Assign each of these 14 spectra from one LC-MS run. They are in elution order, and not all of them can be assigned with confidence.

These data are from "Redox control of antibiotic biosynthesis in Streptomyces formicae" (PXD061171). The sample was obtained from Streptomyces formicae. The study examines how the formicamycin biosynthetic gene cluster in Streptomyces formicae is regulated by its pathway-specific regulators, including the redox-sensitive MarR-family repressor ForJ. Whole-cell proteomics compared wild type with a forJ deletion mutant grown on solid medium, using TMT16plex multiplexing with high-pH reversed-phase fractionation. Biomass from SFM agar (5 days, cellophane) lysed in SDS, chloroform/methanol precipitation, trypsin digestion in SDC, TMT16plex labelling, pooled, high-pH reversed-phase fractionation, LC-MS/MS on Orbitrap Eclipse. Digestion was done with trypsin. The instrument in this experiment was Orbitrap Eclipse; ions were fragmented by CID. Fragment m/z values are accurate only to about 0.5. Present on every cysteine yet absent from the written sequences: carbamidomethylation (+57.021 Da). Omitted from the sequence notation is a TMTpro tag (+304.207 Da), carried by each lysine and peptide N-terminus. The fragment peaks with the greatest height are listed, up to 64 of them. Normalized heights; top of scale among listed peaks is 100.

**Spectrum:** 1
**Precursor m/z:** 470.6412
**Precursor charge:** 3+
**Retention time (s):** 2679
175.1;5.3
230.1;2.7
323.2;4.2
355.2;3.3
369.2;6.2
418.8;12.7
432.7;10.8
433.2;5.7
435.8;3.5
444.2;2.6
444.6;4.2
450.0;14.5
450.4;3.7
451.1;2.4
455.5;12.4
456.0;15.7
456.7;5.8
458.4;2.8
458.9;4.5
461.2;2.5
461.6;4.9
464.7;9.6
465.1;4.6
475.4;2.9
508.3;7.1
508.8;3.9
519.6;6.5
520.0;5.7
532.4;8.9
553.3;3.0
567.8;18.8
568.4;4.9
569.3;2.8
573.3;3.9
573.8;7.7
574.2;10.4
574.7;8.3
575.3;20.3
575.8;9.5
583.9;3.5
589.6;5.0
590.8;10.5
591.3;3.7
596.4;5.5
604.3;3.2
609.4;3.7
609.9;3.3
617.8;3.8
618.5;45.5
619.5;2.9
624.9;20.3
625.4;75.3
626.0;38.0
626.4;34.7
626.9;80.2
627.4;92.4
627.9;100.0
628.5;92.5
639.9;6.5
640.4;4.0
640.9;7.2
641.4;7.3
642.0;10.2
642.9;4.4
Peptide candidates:
  KVLNATR (0.90)
Mass error: +0.5 ppm
Ion assignments:
175.1 → y1
461.2 → y4
574.2 → y5
418.8 → b2²⁺
532.4 → b4²⁺
567.8 → b5²⁺
618.5 → b6²⁺
464.7 → prec-H2O³⁺

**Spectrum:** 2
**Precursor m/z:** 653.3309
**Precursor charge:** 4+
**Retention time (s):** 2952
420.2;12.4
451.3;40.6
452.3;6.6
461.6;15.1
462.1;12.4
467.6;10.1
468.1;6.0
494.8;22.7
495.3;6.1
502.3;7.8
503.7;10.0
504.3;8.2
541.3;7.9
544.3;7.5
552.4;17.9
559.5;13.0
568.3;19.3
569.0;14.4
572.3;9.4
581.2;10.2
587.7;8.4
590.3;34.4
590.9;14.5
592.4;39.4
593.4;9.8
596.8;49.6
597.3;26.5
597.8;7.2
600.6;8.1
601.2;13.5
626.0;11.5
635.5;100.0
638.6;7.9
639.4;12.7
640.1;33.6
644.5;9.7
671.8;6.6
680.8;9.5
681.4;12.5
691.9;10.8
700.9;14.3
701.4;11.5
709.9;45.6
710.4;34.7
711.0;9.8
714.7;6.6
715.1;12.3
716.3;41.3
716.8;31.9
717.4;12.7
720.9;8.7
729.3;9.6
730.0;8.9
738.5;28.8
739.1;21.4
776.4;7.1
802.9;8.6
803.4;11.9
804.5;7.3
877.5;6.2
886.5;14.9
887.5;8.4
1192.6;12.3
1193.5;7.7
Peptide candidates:
  SAEPSTEEGPAAPAGDAESTK (0.99)
Mass error: -0.3 ppm
Ion assignments:
451.3 → y1
552.4 → y2
639.4 → y3
420.2 → y5²⁺
590.3 → y9²⁺
626.0 → y10²⁺
709.9 → y12²⁺
738.5 → y13²⁺
802.9 → y14²⁺
592.4 → b3
776.4 → b5
877.5 → b6
1192.6 → b9
596.8 → b9²⁺
680.8 → b11²⁺
716.3 → b12²⁺
886.5 → b16²⁺
671.8 → b11-H2O²⁺
452.3 → y1 isotope
593.4 → b3 isotope
1193.5 → b9 isotope

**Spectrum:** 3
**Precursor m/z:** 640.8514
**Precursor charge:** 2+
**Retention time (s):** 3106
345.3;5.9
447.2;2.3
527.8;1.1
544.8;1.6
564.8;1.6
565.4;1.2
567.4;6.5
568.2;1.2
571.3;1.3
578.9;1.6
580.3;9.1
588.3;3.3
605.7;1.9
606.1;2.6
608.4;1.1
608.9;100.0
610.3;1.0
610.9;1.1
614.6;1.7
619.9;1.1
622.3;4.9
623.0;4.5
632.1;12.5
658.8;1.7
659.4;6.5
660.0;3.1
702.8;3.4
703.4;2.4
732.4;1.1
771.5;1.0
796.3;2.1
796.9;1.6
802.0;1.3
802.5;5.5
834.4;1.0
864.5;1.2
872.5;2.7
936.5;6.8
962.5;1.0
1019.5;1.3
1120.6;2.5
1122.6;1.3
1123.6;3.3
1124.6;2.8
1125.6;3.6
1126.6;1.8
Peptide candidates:
  QM(+15.99)LQDLGR (0.90)
Mass error: +0.3 ppm
Ion assignments:
345.3 → y3
588.3 → y5
580.3 → b2
936.5 → b5
632.1 → prec-H2O²⁺

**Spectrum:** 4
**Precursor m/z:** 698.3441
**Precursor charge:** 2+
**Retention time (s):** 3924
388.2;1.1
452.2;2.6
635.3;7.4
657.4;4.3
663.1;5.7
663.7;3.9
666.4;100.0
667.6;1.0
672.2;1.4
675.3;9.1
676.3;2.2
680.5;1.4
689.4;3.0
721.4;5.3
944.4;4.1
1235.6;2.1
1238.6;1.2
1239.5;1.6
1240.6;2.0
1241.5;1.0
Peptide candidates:
  M(+15.99)PGDWWQR (0.90)
Mass error: +0.8 ppm
Ion assignments:
675.3 → y4
944.4 → y7
452.2 → b1
721.4 → b4
657.4 → y4-H2O
689.4 → prec-H2O²⁺
676.3 → y4 isotope

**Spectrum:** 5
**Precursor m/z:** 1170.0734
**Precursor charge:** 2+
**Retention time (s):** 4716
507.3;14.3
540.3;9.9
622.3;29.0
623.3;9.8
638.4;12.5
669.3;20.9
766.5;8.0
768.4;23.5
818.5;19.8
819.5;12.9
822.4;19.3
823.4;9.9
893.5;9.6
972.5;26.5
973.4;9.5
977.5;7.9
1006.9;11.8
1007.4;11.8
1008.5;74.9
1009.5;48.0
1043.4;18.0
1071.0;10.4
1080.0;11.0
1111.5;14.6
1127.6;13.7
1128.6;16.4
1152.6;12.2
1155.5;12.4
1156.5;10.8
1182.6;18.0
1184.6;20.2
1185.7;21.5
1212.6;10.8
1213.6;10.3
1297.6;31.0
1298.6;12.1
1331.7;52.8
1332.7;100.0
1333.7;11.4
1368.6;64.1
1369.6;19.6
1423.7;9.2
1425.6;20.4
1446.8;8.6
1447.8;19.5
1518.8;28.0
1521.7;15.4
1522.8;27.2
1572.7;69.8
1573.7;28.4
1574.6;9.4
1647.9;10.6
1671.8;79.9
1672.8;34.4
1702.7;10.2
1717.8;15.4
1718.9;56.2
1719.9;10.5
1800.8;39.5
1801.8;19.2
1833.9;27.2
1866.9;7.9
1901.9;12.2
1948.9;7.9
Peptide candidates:
  SDDAEADFGPLVSQEALDR (0.90)
Mass error: +3.1 ppm
Ion assignments:
818.5 → y7
1127.6 → y10
1184.6 → y11
1331.7 → y12
1446.8 → y13
1717.8 → y16
507.3 → b2
622.3 → b3
822.4 → b5
893.5 → b6
1008.5 → b7
1155.5 → b8
1212.6 → b9
1521.7 → b12
1718.9 → b14-H2O
623.3 → b3 isotope
819.5 → y7 isotope
823.4 → b5 isotope
1009.5 → b7 isotope
1156.5 → b8 isotope
1213.6 → b9 isotope
1719.9 → b14-H2O isotope

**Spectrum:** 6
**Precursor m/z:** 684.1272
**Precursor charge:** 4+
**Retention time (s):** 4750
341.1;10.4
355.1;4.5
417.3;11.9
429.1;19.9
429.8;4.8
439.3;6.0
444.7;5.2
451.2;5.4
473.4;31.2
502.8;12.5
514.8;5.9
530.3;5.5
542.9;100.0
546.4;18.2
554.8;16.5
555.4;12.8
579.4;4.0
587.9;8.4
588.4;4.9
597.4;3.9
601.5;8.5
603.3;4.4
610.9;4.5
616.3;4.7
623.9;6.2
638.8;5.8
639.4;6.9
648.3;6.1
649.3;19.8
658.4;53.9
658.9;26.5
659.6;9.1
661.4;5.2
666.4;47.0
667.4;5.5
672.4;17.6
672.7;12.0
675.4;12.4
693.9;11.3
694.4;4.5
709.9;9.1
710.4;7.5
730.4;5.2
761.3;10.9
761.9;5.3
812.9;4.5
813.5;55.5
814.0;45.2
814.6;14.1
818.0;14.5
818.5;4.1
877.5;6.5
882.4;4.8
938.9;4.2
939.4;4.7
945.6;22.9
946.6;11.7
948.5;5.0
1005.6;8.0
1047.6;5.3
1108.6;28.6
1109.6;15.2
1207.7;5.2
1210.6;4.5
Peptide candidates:
  AMYAFGYPAAAPYDGKK (0.90)
Mass error: -0.8 ppm
Ion assignments:
451.2 → y1
658.4 → y6²⁺
693.9 → y7²⁺
813.5 → y10²⁺
542.9 → y10³⁺
945.6 → b6
473.4 → b6²⁺
1108.6 → b7
603.3 → b8²⁺
638.8 → b9²⁺
709.9 → b11²⁺
946.6 → b6 isotope
1109.6 → b7 isotope

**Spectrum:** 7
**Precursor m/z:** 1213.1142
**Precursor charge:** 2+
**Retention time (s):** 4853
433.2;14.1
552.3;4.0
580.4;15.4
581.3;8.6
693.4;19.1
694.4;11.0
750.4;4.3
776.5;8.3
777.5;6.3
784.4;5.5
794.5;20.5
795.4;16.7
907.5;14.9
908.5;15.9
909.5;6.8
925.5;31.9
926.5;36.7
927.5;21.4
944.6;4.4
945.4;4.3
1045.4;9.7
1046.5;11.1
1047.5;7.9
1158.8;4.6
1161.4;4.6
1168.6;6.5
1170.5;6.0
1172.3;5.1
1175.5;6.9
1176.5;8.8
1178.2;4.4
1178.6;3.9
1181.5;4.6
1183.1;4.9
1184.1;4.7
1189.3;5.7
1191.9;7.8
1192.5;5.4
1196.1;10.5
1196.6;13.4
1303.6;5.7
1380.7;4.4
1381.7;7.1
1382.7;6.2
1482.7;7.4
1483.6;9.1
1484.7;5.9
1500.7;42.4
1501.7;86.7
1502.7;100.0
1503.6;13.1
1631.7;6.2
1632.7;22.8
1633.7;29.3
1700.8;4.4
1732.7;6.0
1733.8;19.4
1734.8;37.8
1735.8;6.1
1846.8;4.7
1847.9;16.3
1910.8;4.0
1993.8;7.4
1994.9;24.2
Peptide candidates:
  QFLTMPTGAETCGPLVQDR (0.90)
Mass error: +1.5 ppm
Ion assignments:
784.4 → y7
1045.4 → y9
1500.7 → y14
1631.7 → y15
1732.7 → y16
433.2 → b1
580.4 → b2
693.4 → b3
794.5 → b4
925.5 → b5
1380.7 → b10
926.5 → y8-H2O
1482.7 → y14-H2O
1483.6 → y14-NH3
776.5 → b4-H2O
907.5 → b5-H2O
908.5 → b5-NH3
552.3 → a2
694.4 → b3 isotope
909.5 → b5-NH3 isotope
927.5 → y8-H2O isotope
1484.7 → y14-NH3 isotope

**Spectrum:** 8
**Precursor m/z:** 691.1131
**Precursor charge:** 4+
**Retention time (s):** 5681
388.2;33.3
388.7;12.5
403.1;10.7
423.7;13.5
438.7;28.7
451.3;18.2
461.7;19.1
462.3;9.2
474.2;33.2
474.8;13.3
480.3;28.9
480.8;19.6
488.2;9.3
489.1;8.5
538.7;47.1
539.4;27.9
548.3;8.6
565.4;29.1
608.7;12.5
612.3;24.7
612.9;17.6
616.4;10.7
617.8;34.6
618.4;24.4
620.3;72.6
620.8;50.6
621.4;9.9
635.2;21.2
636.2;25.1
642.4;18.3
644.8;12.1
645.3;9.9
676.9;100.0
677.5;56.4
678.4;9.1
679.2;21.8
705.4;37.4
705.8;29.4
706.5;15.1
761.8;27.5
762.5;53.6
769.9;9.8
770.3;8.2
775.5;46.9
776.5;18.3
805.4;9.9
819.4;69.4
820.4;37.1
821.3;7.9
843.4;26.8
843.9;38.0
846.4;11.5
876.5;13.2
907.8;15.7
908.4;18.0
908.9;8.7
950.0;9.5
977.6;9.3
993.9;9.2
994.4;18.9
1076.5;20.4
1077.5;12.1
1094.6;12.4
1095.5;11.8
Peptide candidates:
  VGTGGEAAEYIGEWDFPLNK (0.99)
Mass error: -0.8 ppm
Ion assignments:
451.3 → y1
565.4 → y2
775.5 → y4
388.2 → y4²⁺
761.8 → y10²⁺
843.9 → y11²⁺
805.4 → b6
876.5 → b7
1076.5 → b9
620.3 → b10²⁺
676.9 → b11²⁺
705.4 → b12²⁺
769.9 → b13²⁺
993.9 → b16²⁺
548.3 → y2-NH3
776.5 → y4 isotope
1077.5 → b9 isotope

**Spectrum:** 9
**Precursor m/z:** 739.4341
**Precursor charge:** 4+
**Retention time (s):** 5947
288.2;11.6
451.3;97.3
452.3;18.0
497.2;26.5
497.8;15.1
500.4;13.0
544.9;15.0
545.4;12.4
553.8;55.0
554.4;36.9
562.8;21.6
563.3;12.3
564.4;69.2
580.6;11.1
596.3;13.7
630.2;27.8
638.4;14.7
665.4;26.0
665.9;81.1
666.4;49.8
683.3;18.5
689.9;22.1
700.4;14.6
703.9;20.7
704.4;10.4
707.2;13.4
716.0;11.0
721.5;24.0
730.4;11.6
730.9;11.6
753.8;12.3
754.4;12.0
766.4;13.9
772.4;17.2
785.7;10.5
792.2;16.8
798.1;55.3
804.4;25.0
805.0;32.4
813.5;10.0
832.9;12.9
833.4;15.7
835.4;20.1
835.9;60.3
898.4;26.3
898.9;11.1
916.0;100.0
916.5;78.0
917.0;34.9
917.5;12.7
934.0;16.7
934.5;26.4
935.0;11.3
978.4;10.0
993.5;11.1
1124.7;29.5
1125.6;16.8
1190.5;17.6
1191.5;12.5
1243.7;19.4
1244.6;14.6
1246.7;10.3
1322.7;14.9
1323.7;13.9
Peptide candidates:
  LEISYTLPTTTTGLAPSGLAVLK (0.90)
Mass error: -5.5 ppm
Ion assignments:
451.3 → y1
564.4 → y2
544.9 → y8²⁺
580.6 → y9²⁺
665.9 → y11²⁺
716.0 → y12²⁺
766.4 → y13²⁺
916.0 → y16²⁺
1124.7 → b7
1322.7 → b9
813.5 → b12²⁺
898.4 → b14²⁺
934.0 → b15²⁺
993.5 → b6-H2O
452.3 → y1 isotope
1125.6 → b7 isotope
1323.7 → b9 isotope

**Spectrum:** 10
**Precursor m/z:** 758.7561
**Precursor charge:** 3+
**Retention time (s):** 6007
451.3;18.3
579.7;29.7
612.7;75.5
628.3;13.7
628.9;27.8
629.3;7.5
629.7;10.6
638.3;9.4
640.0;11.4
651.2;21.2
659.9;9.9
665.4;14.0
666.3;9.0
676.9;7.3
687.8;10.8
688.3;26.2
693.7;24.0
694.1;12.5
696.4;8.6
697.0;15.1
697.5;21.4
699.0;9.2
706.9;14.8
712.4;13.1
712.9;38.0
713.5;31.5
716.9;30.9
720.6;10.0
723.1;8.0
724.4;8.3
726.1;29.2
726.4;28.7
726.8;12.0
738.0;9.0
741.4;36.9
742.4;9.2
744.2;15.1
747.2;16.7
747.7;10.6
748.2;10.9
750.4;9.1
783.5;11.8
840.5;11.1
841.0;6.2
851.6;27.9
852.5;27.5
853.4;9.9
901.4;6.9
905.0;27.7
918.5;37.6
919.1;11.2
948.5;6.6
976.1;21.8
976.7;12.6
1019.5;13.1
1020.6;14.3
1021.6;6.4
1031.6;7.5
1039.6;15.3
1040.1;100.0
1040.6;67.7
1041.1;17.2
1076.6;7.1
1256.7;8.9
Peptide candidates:
  NVFWPAPNVDSGLVSLVR (0.60)
  VCSAAGSTPYQRIQK (0.05)
More than one sequence is compatible with the scan.
Ion assignments, taking the likeliest candidate:
579.7 → y11²⁺
628.3 → y12²⁺
712.4 → y14²⁺
948.5 → b5
1019.5 → b6
723.1 → b10²⁺
901.4 → b14²⁺
726.4 → y7-NH3
665.4 → b3 or b9²⁺
851.6 → b4 or b13²⁺

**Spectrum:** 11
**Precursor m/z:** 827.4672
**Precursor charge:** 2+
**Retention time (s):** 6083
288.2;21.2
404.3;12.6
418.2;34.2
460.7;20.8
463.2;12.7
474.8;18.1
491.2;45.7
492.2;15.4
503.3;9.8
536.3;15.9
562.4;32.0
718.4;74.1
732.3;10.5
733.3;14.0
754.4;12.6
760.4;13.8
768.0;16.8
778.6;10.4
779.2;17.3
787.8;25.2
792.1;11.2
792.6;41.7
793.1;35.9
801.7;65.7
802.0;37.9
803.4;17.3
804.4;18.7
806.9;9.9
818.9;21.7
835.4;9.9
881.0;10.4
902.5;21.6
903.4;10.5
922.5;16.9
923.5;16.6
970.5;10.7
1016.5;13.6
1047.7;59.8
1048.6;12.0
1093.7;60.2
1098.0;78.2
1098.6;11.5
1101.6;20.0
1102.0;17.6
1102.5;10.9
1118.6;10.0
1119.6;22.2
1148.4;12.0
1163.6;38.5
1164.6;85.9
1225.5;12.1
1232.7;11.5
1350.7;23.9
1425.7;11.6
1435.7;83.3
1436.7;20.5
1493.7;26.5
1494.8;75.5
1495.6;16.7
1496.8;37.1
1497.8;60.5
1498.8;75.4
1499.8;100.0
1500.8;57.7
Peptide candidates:
  WAGLAVSELFTR (0.90)
Mass error: -0.7 ppm
Ion assignments:
536.3 → y4
922.5 → y8
1163.6 → y11
491.2 → b1
562.4 → b2
732.3 → b4
803.4 → b5
902.5 → b6
1118.6 → b8
463.2 → a1
492.2 → b1 isotope
903.4 → b6 isotope

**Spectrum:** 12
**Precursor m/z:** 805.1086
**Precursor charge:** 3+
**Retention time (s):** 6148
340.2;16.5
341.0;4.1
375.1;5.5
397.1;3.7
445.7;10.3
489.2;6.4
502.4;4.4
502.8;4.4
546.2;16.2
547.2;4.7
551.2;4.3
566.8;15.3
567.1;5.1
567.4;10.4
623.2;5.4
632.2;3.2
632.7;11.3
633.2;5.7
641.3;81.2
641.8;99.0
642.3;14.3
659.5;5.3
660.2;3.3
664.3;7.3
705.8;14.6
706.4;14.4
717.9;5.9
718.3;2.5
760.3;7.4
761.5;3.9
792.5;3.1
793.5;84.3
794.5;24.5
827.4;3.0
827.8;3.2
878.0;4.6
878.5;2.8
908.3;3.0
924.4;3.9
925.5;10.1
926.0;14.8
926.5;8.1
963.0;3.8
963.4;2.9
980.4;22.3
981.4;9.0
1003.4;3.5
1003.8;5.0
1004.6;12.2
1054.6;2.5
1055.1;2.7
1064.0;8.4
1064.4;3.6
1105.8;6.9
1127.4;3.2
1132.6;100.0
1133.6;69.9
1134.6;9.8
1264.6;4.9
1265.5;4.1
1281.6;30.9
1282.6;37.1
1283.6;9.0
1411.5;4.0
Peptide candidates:
  FVIEPLEPGFGYTLGNSLR (0.99)
Mass error: +1.1 ppm
Ion assignments:
375.1 → y3
489.2 → y4
546.2 → y5
659.5 → y6
760.3 → y7
980.4 → y9
1127.4 → y10
1281.6 → y12
641.8 → y12²⁺
705.8 → y13²⁺
551.2 → b2
664.3 → b3
793.5 → b4
445.7 → b5²⁺
1003.8 → b6
1132.6 → b7
566.8 → b7²⁺
827.4 → b12²⁺
878.0 → b13²⁺
963.0 → b15²⁺
1064.0 → b17²⁺
925.5 → b14-H2O²⁺
1054.6 → b17-H2O²⁺
632.7 → y12-H2O²⁺ or y12-NH3²⁺
547.2 → y5 isotope
761.5 → y7 isotope
794.5 → b4 isotope
1133.6 → b7 isotope

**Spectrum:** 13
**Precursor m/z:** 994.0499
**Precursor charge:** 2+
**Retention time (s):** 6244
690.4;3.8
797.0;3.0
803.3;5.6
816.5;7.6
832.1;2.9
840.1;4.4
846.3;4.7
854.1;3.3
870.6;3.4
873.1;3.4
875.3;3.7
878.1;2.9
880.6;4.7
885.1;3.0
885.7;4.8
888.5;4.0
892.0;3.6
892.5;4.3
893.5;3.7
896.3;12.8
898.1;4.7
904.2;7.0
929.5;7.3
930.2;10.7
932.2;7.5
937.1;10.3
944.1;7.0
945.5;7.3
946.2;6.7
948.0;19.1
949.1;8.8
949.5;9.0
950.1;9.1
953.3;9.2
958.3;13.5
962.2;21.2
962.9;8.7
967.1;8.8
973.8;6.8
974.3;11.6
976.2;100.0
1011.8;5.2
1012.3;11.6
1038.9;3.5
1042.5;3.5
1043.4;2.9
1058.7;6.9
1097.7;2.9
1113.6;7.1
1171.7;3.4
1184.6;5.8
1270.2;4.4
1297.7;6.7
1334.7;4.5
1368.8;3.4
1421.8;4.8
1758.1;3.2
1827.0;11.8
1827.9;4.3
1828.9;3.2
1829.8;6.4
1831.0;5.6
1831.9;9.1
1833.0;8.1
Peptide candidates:
  GGFSYLIAALAAQGTSR (0.90)
Mass error: -0.3 ppm
Ion assignments:
690.4 → y7
803.3 → y8
945.5 → y10
1058.7 → y11
1171.7 → y12
1334.7 → y13
816.5 → b5
929.5 → b6
1042.5 → b7
1113.6 → b8
1184.6 → b9
1297.7 → b10
1368.8 → b11
1043.4 → b7 isotope

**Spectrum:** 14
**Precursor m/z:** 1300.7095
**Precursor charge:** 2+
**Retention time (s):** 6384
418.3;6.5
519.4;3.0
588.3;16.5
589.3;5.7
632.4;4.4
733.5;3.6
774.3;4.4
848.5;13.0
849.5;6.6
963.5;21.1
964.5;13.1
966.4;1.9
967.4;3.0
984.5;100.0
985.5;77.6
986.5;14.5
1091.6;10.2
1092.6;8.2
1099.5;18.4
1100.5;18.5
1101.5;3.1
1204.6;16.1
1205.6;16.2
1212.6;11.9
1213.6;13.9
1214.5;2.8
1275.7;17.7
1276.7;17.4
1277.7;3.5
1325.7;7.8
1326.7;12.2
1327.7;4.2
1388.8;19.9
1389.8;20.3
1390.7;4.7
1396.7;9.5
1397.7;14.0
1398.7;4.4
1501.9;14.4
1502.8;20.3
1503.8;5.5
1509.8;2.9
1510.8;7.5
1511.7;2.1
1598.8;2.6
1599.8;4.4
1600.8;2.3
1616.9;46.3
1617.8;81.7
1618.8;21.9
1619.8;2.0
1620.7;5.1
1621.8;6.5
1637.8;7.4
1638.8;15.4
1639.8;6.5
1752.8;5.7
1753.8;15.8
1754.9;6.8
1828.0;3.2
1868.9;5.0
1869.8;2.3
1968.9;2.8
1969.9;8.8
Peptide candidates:
  ITLTDDQLALLDPIADAVAGDR (0.99)
Mass error: +0.6 ppm
Ion assignments:
588.3 → y6
774.3 → y8
984.5 → y10
1099.5 → y11
1212.6 → y12
1325.7 → y13
1396.7 → y14
1509.8 → y15
1637.8 → y16
1752.8 → y17
1968.9 → y19
418.3 → b1
519.4 → b2
632.4 → b3
733.5 → b4
848.5 → b5
963.5 → b6
1091.6 → b7
1204.6 → b8
1275.7 → b9
1388.8 → b10
1501.9 → b11
1616.9 → b12
966.4 → y10-H2O
967.4 → y10-NH3
1620.7 → y16-NH3
1598.8 → b12-H2O
1599.8 → b12-NH3
589.3 → y6 isotope
849.5 → b5 isotope
964.5 → b6 isotope
985.5 → y10 isotope
1092.6 → b7 isotope
1276.7 → b9 isotope
1389.8 → b10 isotope
1600.8 → b12-NH3 isotope